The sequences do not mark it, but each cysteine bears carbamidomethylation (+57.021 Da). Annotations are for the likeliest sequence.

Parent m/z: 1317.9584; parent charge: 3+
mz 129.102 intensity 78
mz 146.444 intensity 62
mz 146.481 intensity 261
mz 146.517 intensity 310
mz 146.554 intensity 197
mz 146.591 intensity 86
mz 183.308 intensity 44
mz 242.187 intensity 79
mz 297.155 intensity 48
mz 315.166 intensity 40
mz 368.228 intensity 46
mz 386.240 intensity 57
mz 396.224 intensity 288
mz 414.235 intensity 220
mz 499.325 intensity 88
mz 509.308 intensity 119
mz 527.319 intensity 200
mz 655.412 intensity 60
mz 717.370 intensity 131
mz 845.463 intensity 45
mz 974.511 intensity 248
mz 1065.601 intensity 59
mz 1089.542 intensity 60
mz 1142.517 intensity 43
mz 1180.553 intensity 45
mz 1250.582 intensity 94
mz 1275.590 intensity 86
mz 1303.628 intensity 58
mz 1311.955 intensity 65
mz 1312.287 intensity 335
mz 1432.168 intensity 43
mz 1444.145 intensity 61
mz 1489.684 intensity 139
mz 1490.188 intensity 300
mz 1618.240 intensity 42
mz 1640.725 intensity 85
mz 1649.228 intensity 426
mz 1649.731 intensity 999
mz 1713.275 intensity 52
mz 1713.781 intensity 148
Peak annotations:
y6: 717.370
y7 +K: 845.463
y8 +E: 974.511
y9 +D: 1089.542
y23^2: 1444.145
y27^2: 1649.228
y28^2 +K: 1713.275
b4: 315.166
b5 +V: 414.235
b6 +I: 527.319
b7 +K: 655.412
b11: 1065.601
b25^2: 1432.168
b26^2 +D: 1489.684
b28^2 +EK: 1618.240
y1-18: 129.102
y27-17^2: 1640.725
b4-18: 297.155
b5-18: 396.224
b6-18: 509.308
b8-17^2: 368.228
a5: 386.240
a6: 499.325
precursor-18^3: 1311.955
precursor-17^3: 1312.287
int IK: 242.187
b26^2 M+1: 1490.188
y27^2 M+1: 1649.731
y28^2 M+1: 1713.781
Leading candidate: GGLSVIKPPTDEQQQRPQEEEEEEEDEKPQCKGK (90%)
Modifications: only the fixed ones
Elemental formula: C163H263N47O65S
Calculated monoisotopic mass: 3950.8440 Da
Intensity explained: 78%
Backbone bonds with an ion: 9 of 33

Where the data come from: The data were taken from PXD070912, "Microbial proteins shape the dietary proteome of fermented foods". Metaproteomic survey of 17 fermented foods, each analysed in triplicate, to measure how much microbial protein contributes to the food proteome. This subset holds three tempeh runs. Sample conditions: material: tempeh; extract: SDS lysate, S-Trap tryptic peptides. enzyme=trypsin. Recorded with HCD fragmentation (instrument: Orbitrap Exploris 480).